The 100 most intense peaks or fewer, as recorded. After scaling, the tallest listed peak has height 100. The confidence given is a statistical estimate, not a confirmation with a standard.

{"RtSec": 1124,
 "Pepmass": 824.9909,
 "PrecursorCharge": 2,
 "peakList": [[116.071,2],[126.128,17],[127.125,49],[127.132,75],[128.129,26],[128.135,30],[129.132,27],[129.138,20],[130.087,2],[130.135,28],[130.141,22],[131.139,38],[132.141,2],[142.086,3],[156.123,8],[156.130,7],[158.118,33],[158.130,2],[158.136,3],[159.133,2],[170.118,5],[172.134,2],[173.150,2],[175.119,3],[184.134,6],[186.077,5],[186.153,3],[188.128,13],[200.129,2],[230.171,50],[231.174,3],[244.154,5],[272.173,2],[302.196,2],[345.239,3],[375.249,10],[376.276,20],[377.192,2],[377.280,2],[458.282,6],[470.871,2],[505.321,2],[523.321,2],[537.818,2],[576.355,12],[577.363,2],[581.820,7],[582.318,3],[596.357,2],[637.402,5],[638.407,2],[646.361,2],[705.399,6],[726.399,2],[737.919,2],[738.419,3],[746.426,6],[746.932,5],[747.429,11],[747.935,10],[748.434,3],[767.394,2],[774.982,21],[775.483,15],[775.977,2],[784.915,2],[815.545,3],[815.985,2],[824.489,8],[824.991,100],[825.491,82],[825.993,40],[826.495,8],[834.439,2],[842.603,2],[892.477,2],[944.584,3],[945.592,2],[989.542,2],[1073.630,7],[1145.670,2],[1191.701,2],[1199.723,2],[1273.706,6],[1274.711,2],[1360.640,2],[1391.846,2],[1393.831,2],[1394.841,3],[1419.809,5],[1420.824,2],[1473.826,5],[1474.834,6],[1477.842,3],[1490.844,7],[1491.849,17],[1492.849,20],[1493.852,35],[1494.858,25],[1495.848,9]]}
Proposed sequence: [TMT6plex]-K[Succinyl]K[TMT6plex]EEAEK[TMT6plex] (prob. 90%)
PTMs: a TMT 6/10/11-plex tag on the N-terminus, succinylation on K1, a TMT 6/10/11-plex tag on K2 and a TMT 6/10/11-plex tag on K7; Calculated mass: 1647.9652 Da; Matched intensity: 64%; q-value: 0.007; Observed mass: 1647.967 Da; Stretches of unproven order: none
Fragment matches: 126.128 reporter, 127.125 reporter, 127.132 reporter, 128.129 reporter, 128.135 reporter, 129.132 reporter, 129.138 reporter, 130.135 reporter, 130.141 reporter, 131.139 reporter, 132.141 reporter isotope, 230.171 cleaved tag, 231.174 cleaved tag isotope, 376.276 y1, 377.280 y1 isotope, 458.282 b1, 505.321 y2, 576.355 y3, 577.363 y3 isotope, 596.357 y6++, 705.399 y4, 815.545 b2, 815.985 precursor-H2O++, 824.991 precursor++, 825.491 precursor++ isotope, 825.993 precursor++ 2nd isotope, 826.495 precursor++ 3rd isotope, 834.439 y5, 944.584 b3, 945.592 b3 isotope, 1073.630 b4, 1191.701 y6, 1273.706 b6, 1274.711 b6 isotope

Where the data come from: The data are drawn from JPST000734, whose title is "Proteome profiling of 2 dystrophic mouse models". Species sampled: Mus musculus. Proteome profiling of tibialis anterior muscle from wild-type C57BL/6 mice and two dystrophin-deficient Duchenne muscular dystrophy models (mdx and mdx52) at three ages, with three mice per group. Each age was analysed as one TMT10 set containing all three genotypes, then fractionated by peptide isoelectric focusing. Sample details: strain: C57BL/6 background; material: tibialis anterior muscle; health: mixed: healthy and Duchenne muscular dystrophy models; time: 80 weeks of age; multiplexed genotypes: wild type, mdx, mdx52 (3 mice each); fraction: IEF fraction 54. Enzymatic digestion was performed using trypsin. Tandem mass spectra were obtained on Q Exactive by means of HCD fragmentation.